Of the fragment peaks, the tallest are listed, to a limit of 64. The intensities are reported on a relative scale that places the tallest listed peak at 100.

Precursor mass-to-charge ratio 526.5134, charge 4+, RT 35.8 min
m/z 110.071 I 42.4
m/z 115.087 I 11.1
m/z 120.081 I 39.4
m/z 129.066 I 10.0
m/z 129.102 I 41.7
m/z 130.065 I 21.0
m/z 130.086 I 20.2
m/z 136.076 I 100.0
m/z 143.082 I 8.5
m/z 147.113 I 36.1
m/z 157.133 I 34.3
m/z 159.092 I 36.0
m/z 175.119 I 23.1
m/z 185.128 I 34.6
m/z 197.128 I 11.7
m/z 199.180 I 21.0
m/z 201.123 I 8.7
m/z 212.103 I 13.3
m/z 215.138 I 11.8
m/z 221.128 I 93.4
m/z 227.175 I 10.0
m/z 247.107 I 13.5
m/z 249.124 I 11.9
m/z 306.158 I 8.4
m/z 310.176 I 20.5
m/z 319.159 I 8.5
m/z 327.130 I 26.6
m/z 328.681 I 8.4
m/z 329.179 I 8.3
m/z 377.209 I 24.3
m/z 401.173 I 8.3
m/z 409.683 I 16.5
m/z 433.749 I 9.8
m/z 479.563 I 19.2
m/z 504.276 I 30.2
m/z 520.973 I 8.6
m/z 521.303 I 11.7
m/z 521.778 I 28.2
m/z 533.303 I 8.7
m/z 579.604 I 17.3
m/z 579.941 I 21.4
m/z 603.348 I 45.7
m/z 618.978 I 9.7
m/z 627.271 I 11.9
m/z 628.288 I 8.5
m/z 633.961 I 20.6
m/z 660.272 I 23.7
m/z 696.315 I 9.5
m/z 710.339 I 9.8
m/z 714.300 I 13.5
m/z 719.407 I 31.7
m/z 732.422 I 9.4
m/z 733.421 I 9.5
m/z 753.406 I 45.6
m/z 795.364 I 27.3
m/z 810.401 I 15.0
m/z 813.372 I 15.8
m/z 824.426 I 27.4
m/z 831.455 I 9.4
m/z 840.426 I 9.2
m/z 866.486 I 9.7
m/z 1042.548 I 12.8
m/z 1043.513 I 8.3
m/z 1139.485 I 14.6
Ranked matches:
1) TFSDSTHVSVPNDIVGKGDK - highly likely, 90%
PTMs: none; Monoisotopic mass: 2102.0280 Da; Explained intensity: 35%; Bond coverage: 7 of 19; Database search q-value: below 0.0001; Order taken from the database: T1-F2, S3-V10, P11-N12, D13-I14, G16-K17, G18-D19
Peaks accounted for: [(110.071, "imm(H)"), (120.081, "imm(F)"), (129.102, "y1-H2O"), (130.086, "y1-NH3"), (147.113, "y1"), (221.128, "a2"), (249.124, "b2"), (319.159, "y3"), (327.130, "int(PND)"), (504.276, "y5"), (521.778, "y10²⁺"), (603.348, "y6"), (618.978, "y18³⁺"), (628.288, "b12-NH3²⁺"), (831.455, "y8"), (1042.548, "y10")]

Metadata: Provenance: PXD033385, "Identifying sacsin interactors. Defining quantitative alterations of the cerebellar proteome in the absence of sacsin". The study covers Homo sapiens and Mus musculus. Experimental condition: strain: C57BL/6; material: cerebellum; genotype: wild type; extract: whole tissue lysate (8 M urea); method: Orbitrap Exploris 480. The proteins underwent trypsin digestion. Frag. method: HCD.